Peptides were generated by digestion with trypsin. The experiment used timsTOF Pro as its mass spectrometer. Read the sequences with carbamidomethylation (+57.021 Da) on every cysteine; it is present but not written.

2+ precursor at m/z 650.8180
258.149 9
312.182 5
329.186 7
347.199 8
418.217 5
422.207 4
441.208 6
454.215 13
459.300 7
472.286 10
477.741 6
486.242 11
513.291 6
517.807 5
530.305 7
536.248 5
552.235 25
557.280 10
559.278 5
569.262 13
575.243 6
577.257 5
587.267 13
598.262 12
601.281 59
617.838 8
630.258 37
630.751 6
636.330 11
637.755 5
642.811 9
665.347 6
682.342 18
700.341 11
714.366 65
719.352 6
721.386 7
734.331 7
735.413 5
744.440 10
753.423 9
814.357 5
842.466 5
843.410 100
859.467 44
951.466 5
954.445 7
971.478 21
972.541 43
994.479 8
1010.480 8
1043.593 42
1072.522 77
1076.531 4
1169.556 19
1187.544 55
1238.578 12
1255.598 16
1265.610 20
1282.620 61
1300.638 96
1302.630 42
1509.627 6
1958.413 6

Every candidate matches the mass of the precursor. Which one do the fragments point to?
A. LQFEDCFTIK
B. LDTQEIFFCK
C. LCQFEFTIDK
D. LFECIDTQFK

The answer is B. The number of matched b and y ions is 1 for A, 12 for B, 1 for C and 1 for D.

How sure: 99%
Assignments: y6 at 843.410; y8 at 1072.522; y5 at 714.366; y4 at 601.281; y9 at 1187.544; y7 at 971.478; b6-H2O at 682.342; y3 at 454.215; b5 at 587.267; b5-H2O at 569.262; b6 at 700.341; y7^2 at 486.242; b8 at 994.479; y7-NH3 at 954.445; a5 at 559.278; y6^2 at 422.207